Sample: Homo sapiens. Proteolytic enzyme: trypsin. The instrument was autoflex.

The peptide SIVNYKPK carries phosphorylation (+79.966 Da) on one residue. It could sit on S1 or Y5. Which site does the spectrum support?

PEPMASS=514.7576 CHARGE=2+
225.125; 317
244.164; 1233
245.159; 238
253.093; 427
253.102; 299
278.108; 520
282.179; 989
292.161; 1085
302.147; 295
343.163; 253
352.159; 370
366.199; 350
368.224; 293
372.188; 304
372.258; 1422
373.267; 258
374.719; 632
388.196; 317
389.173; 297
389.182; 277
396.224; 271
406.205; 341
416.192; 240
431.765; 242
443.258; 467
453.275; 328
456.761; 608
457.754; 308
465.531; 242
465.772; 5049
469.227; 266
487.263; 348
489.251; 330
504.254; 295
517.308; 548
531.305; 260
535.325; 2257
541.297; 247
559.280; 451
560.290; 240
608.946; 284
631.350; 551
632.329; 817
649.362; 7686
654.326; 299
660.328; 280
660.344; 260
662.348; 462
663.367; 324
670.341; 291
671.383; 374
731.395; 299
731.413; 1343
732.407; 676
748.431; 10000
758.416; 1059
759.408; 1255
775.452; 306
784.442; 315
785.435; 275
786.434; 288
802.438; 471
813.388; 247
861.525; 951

Judged by y4 at 535.325, y5 at 649.362 and y6 at 748.431, the fit is to S1 and not to Y5. It sits on S1: S[Phospho]IVNYKPK.

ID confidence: near certain
Explained peaks: y2 244.164 | a2 253.093 | b3-H3PO4 282.179 | int. YK 292.161 | a3 352.159 | y3 372.258 | y6^2 374.719 | b4-H3PO4 396.224 | int. NYK 406.205 | precursor-H3PO4^2 465.772 | y4-H2O 517.308 | y4 535.325 | b5-H3PO4 559.280 | y5 649.362 | y6 748.431